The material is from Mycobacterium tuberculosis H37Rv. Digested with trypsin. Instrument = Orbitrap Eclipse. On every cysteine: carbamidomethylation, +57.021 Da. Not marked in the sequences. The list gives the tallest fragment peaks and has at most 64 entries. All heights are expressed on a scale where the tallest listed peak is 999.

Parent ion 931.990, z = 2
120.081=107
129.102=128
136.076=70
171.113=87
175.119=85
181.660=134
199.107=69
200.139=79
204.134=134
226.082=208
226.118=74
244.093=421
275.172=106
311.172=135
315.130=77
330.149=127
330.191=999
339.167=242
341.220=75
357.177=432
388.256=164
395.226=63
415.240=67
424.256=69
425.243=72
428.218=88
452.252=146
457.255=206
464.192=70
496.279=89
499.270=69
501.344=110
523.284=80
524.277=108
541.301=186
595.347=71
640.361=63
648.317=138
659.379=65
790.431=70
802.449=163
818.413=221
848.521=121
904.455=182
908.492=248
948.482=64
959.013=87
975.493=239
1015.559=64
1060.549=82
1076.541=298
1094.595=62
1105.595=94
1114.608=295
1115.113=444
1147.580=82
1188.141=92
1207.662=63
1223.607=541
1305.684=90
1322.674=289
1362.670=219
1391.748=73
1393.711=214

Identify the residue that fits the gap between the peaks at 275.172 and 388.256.
Gap of 113.084 observed, consistent with residue mass 113.084 for leucine or isoleucine (L/I).

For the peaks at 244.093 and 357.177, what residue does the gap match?
The interval measures 113.084 and matches leucine or isoleucine (L/I), residue mass 113.084.

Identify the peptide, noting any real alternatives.
ENLLAVFTANCEILAGK
Probability correct: 99%

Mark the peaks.
1223.607  y11
357.177  b3
244.093  b2
1076.541  y10
1322.674  y12
339.167  b3-H2O
975.493  y9
1393.711  y13
226.082  b2-H2O
541.301  b5
904.455  y8
388.256  y4
452.252  b4-H2O
204.134  y2
129.102  y1-H2O
501.344  y5
120.081  Imm-F
275.172  y3
171.113  int. AV
523.284  b5-H2O
341.220  int. NLL
640.361  b6

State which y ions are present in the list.
y2, y3, y4, y5, y8, y9, y10, y11, y12 and y13.

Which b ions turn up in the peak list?
b2, b3, b5 and b6.